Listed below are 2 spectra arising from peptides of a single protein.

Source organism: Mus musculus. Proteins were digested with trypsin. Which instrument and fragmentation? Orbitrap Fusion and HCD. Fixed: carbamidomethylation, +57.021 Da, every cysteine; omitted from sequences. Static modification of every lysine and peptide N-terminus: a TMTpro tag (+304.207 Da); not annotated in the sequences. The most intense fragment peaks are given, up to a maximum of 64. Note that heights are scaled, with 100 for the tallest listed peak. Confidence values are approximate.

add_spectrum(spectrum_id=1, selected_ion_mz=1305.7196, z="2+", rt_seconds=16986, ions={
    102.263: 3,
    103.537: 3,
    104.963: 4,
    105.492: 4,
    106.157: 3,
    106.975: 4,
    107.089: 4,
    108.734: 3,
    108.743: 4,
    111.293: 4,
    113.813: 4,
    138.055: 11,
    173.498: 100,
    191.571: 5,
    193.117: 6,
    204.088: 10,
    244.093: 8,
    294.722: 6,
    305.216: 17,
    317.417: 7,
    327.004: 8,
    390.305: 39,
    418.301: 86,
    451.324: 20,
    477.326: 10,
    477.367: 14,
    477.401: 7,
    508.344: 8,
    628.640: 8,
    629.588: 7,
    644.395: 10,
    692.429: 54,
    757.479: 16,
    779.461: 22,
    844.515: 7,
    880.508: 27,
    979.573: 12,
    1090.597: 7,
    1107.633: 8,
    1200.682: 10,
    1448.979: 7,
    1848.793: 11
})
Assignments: y1 +K = 451.32 | y2 +G = 508.34 | y4 +PS = 692.43 | y5 +S = 779.46 | y6 +T = 880.51 | y7 +V = 979.57 | y8 +Q = 1107.63 | b1 +I = 418.30 | b3 +PE = 644.40 | b4 +I = 757.48 | b5 +S = 844.52 | b8 +IQD = 1200.68 | a1 = 390.31 | int QD = 244.09 | cleaved tag = 305.22
Ranking:
- IPEISIQDMTAQVTSPSGK	99%

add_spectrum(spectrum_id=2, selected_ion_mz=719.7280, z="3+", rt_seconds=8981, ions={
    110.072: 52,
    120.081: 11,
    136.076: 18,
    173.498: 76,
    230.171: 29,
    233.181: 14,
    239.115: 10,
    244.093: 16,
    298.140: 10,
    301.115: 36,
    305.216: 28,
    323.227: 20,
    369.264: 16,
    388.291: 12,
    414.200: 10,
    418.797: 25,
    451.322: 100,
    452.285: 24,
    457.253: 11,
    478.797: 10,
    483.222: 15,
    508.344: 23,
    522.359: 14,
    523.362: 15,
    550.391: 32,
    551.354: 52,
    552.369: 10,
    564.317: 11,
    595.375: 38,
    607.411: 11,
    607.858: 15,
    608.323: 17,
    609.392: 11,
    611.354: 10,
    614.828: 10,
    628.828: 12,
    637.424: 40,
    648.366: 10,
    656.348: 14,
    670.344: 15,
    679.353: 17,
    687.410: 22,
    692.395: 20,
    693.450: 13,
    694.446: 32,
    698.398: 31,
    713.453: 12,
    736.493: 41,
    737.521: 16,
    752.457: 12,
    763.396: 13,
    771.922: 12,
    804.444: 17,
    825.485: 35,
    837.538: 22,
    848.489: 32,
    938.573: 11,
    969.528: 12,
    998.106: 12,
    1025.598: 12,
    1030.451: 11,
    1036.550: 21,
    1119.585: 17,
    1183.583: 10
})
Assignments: y1 +K = 451.32 | y2 +V = 550.39 | y3 +S = 637.42 | y4 +V = 736.49 | y5 +T = 837.54 | b1 +F = 452.29 | b2 +V = 551.35 | b5 +PAE = 848.49 | b7 +MG = 1036.55 | b8 +M[Oxidation] = 1183.58 | y6-H2O++ = 478.80 | b8-CH4SO = 1119.59 | a2 = 523.36 | prec-CH4SO+++ = 698.40 | int PAE = 298.14 | imm H = 110.07 | imm F = 120.08 | cleaved tag = 305.22
Ranking:
- FVPAEMGM[Oxidation]HTVSVK	90%
- FVPAEM[Oxidation]GMHTVSVK	5%
Localization is not certain.

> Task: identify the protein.
Filamin-A (Flna, Q8BTM8).